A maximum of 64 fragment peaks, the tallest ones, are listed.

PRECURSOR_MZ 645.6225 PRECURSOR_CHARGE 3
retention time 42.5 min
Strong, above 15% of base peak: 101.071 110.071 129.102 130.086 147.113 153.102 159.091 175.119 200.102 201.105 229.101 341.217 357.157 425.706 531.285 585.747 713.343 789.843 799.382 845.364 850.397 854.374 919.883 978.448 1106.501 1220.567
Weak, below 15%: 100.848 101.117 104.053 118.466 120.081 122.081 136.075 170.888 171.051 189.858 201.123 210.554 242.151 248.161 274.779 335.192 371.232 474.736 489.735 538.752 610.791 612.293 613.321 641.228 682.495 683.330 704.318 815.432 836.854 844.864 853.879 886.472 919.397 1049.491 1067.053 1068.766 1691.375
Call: PMQGDWNGAGAHTNYSTK
P(correct): 0.99
Other candidates: none in contention
Calculated monoisotopic mass: 1933.8377 Da; Mass error: +4.1 ppm; Intensity explained: 60%; Backbone bonds with an ion: 13 of 17; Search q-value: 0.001
Matched peaks: 101.071 is immonium Q | 104.053 is immonium M | 110.071 is immonium H | 129.102 is y1-H2O | 130.086 is y1-NH3 | 136.075 is immonium Y | 147.113 is y1 | 159.091 is immonium W | 200.102 is int. AGA | 201.105 is a2 | 229.101 is b2 | 248.161 is y2 | 335.192 is y3 | 357.157 is b3 | 425.706 is y7++ | 489.735 is y9++ | 610.791 is y12++ | 612.293 is y5 | 713.343 is y6 | 789.843 is y15++ | 844.864 is y16-H2O++ | 845.364 is y16-NH3++ | 850.397 is y7 | 853.879 is y16++ | 854.374 is y16++ 13C | 919.397 is y17++ | 978.448 is y9 | 1049.491 is y10 | 1106.501 is y11 | 1220.567 is y12

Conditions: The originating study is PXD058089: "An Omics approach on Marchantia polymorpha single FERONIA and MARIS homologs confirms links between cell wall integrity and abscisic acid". Sample source (organism): Marchantia polymorpha. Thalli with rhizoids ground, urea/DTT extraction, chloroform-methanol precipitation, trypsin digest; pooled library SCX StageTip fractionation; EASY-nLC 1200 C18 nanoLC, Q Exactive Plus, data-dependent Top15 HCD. Conditions of this sample: run type: fraction series; material: thallus with rhizoids; pooled conditions: Tak-1, Tak-2, Mpfer-1, Mpmri-1; extract: strong cation exchange fractionation; fraction: SCX fraction 6. Digestion of the proteins employed trypsin. The instrument in this experiment was Q Exactive Plus; ions were fragmented by HCD.